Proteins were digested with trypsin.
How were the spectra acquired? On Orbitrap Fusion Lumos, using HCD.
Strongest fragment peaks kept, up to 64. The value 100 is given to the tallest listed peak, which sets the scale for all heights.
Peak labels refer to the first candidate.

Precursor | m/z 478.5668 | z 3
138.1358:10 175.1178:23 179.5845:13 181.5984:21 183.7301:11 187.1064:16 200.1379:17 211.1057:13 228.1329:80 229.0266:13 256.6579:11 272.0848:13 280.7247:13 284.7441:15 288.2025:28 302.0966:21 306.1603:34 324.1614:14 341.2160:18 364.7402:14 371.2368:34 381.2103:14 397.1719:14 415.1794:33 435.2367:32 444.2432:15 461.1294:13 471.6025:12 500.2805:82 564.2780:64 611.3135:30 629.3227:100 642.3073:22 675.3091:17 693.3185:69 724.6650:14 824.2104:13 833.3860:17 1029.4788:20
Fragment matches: 175.1178 -> y1; 288.2025 -> y2; 435.2367 -> y3; 564.2780 -> y4; 693.3185 -> y5; 228.1329 -> b2; 341.2160 -> b3; 642.3073 -> b6; 371.2368 -> y3-CH4SO; 500.2805 -> y4-CH4SO; 629.3227 -> y5-CH4SO; 675.3091 -> y5-H2O; 1029.4788 -> y9-CH4SO; 211.1057 -> b2-NH3; 381.2103 -> b4-NH3; 200.1379 -> a2; 302.0966 -> int GED; 415.1794 -> int IGED
Candidates: {"LNIGEDVEEM(ox)LR": "very high, 99%"}
Calculated monoisotopic mass: 1432.6868 Da
Precursor error: -5.7 ppm
Explained intensity: 68%
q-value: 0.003
Observed mass: 1432.679 Da